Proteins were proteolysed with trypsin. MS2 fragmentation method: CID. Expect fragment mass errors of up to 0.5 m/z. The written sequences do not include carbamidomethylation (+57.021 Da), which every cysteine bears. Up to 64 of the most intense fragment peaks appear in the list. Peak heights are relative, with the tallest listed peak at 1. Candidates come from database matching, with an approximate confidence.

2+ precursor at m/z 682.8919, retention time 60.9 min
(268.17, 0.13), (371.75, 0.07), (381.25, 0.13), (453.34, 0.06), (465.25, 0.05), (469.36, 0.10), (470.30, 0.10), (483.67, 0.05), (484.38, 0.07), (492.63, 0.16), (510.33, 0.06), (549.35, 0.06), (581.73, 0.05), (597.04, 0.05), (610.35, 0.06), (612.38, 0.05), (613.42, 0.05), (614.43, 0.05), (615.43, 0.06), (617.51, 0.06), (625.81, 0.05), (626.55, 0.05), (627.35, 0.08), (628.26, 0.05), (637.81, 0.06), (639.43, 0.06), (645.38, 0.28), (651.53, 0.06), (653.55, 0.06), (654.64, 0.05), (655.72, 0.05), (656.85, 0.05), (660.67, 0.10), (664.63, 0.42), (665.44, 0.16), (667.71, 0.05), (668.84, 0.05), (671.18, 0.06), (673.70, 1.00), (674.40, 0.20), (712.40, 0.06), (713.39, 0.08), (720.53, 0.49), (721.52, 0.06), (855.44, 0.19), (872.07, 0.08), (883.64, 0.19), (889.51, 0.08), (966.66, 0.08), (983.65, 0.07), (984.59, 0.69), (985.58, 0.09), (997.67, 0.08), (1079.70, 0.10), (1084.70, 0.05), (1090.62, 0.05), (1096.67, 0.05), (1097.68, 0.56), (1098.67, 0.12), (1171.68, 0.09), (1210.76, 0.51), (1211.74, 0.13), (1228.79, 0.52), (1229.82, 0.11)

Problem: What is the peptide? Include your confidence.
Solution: K(+8.01)GSSNYPIEILK(+8.01) (99%)

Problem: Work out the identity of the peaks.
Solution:
y2	268.17
y3	381.25
b5-NH3	465.25
y4	510.33
b6-H2O	627.35
b6	645.38
parent-H2O^2	673.70
y6	720.53
y6 isotope	721.52
b8	855.44
y7	883.64
b9-H2O	966.66
b9	984.59
b9 isotope	985.58
y8	997.67
b10-H2O	1079.70
y9	1084.70
b10	1097.68
b10 isotope	1098.67
y10	1171.68
b11	1210.76
y11	1228.79
y11 isotope	1229.82

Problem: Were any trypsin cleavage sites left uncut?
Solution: No missed cleavages.